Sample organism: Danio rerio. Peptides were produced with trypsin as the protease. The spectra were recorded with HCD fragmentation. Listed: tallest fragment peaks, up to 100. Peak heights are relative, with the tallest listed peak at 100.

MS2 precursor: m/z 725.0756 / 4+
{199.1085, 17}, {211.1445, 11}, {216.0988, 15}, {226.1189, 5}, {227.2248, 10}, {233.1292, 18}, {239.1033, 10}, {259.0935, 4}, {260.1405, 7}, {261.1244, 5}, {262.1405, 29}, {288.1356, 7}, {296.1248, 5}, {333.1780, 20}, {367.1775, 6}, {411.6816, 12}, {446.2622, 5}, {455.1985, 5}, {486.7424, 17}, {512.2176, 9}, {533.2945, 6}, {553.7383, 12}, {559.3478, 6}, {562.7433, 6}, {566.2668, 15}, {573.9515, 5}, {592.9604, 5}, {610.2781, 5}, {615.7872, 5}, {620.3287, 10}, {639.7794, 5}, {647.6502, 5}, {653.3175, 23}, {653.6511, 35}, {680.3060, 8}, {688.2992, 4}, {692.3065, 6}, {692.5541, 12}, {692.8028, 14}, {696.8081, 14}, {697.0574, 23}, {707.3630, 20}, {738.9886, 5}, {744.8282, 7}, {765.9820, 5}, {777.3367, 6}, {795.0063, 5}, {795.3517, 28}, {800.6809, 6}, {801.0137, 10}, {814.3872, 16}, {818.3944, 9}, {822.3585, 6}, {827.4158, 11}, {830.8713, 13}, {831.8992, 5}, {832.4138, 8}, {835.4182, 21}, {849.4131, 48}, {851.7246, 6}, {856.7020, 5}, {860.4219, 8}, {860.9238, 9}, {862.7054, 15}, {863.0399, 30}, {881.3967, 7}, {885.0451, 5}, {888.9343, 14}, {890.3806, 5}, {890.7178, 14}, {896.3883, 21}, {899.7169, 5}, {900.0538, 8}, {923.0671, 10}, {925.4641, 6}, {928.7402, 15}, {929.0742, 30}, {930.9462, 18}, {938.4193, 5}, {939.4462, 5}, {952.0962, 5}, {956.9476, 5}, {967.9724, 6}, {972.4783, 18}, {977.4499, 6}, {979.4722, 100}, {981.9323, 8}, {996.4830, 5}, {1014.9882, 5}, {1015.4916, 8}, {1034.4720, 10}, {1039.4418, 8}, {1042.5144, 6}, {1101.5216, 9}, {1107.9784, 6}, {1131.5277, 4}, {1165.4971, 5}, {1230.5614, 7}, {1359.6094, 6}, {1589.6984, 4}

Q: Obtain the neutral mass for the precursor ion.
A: 2896.273 Da [(m/z − 1.00728) × 4].

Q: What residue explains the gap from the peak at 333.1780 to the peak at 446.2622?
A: The residue mass of leucine or isoleucine (L/I) is 113.0841, which matches the gap of 113.0842.

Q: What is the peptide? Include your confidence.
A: IPTWANHDSNTATEEEEHQSSSLADK (0.99)

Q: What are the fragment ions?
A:
b2: 211.14
y2: 262.14
y3: 333.18
y4: 446.26
y9^2: 486.74
y5: 533.29
b11-18^2: 610.28
y11^2: 615.79
y6: 620.33
y12^2: 680.31
b18^3: 688.30
b13-17^2: 696.81
y7: 707.36
y20^3: 738.99
y13^2: 744.83
y14^2: 795.35
y22^3: 800.68
y22^3+i: 801.01
y8-17: 818.39
y15-17^2: 822.36
y15^2: 830.87
y8: 835.42
y23^3: 862.71
y23^3+i: 863.04
y16^2: 881.40
b16-17^2: 890.38
y24^3: 896.39
y25^3: 928.74
y25^3+i: 929.07
y17^2: 938.42
y9: 972.48
y18^2: 981.93
y19^2: 1039.44
y10: 1101.52
y20^2: 1107.98
y11: 1230.56
y12: 1359.61
y14: 1589.70

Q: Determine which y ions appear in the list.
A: y2, y3, y4, y5, y6, y7, y8, y9, y10, y11, y12, y13, y14, y15, y16, y17, y18, y19, y20, y22, y23, y24 and y25.